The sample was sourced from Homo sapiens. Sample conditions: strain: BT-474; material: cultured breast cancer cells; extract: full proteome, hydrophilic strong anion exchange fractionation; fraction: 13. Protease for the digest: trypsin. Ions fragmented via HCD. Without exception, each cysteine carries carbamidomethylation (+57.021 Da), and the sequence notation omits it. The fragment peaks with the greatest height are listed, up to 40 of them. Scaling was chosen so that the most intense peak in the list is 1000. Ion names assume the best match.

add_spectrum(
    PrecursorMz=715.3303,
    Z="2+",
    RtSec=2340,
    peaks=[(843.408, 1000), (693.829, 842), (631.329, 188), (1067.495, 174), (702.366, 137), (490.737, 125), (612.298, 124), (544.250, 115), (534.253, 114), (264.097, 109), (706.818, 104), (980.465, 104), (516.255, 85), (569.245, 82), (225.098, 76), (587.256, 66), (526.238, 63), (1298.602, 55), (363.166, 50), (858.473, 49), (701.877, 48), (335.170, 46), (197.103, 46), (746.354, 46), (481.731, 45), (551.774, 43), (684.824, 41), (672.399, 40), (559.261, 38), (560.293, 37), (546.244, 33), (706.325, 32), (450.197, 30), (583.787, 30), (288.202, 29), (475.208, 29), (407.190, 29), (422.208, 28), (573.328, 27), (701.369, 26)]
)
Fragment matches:
| m/z | ion |
|---|---|
| 843.408 | y8 |
| 631.329 | y6 |
| 1067.495 | y10 |
| 490.737 | y9++ |
| 612.298 | y12++ |
| 534.253 | y10++ |
| 264.097 | b2 |
| 706.818 | parent-NH3++ |
| 980.465 | y9 |
| 569.245 | b5-H2O |
| 225.098 | SH internal |
| 587.256 | b5 |
| 363.166 | b3 |
| 335.170 | a3 |
| 197.103 | SH-CO internal |
| 746.354 | y7 |
| 481.731 | y9-H2O++ |
| 559.261 | a5 |
| 560.293 | y5 |
| 706.325 | parent-H2O++ |
| 450.197 | b4 |
| 583.787 | y11++ |
| 422.208 | y8++ |
Sequence: [Carbamyl]-YGVSHPDAGAAWR (almost certain, 99%)
Chemical formula: C63H88N20O19
Theoretical neutral mass: 1428.6535 Da
Measured neutral mass: 1428.646 Da
Order not shown by the fragments: G9-R13